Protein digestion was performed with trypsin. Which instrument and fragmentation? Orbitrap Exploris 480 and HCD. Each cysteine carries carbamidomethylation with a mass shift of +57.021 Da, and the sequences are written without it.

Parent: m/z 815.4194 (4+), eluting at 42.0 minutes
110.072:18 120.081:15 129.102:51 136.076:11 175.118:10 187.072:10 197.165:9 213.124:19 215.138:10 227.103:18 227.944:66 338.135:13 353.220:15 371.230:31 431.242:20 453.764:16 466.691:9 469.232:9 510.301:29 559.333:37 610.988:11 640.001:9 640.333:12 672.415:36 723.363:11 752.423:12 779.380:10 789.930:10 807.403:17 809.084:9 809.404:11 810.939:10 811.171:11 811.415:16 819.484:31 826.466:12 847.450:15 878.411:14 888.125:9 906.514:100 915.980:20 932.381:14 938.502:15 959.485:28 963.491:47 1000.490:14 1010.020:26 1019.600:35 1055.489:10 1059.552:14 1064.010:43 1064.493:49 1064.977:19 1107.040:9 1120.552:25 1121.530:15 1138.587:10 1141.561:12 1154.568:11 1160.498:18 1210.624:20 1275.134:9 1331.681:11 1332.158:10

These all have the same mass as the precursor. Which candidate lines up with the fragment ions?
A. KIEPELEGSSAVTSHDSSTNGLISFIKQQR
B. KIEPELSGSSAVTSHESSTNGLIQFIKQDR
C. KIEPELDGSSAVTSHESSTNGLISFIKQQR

Candidate A. Matches among the b and y ions: 28 for A, 6 for B and 17 for C.

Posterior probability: 99%
Peak annotations:
- 110.072: immonium H
- 120.081: immonium F
- 175.118: y1
- 187.072: EG internal
- 227.103: EP internal
- 353.220: b3-H2O
- 371.230: b3
- 431.242: y3
- 453.764: y7^2
- 469.232: IEPE internal
- 510.301: y8^2
- 559.333: y4
- 610.988: y16^3
- 640.001: y17^3
- 640.333: y17^3 isotope
- 672.415: y5
- 789.930: y14^2
- 807.403: y23^3
- 811.171: precursor-NH3^4
- 811.415: precursor-NH3^4 isotope
- 819.484: y6
- 847.450: y15^2
- 888.125: y25^3
- 906.514: y7
- 915.980: y16^2
- 959.485: y17^2
- 963.491: y27^3
- 1010.020: y18^2
- 1019.600: y8
- 1055.489: b21-NH3^2
- 1059.552: y19^2
- 1064.010: b21^2
- 1120.552: b22^2
- 1138.587: y21^2
- 1141.561: b11
- 1210.624: y23^2
- 1275.134: y24^2
- 1331.681: y25^2